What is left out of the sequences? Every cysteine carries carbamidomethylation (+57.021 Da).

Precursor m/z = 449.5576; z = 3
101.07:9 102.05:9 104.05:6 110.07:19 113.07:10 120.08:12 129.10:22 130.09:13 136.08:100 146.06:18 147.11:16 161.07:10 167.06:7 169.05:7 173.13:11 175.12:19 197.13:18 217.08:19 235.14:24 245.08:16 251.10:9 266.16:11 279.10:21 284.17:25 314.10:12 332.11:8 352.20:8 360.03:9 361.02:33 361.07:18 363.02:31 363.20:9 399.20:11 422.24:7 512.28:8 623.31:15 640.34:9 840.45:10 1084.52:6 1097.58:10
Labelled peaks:
147.11 y1
284.17 y2
399.20 y3
512.28 y4
640.34 y5
840.45 y7
1084.52 y9
129.10 y1-H2O
130.09 y1-NH3
266.16 y2-H2O
623.31 y5-NH3
235.14 a2
217.08 internal ES
245.08 internal DE
251.10 internal YD-CO
279.10 internal YD
314.10 internal DES-H2O
332.11 internal DES
101.07 imm. Q
102.05 imm. E
110.07 imm. H
136.08 imm. Y
Proposed sequence: VYDESIQLDHK
Est. probability: 0.99
Runners-up: none
Theoretical neutral mass: 1345.6514 Da; Precursor error: -0.3 ppm; Intensity explained: 62%; Bonds covered: 7 of 10; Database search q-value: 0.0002; Protein: Prolow-density lipoprotein receptor-related protein 1 (LRP1, Q07954); Position in protein: 1835-1845; Species: Homo sapiens

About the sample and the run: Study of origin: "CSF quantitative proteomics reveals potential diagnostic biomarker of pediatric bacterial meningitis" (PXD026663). Species of origin: Homo sapiens. Recorded for this sample: material: cerebrospinal fluid. The sample was digested using trypsin. Instrument for these spectra: Q Exactive. Fragment m/z values are singly charged equivalents where a charge could be assigned, and as recorded otherwise.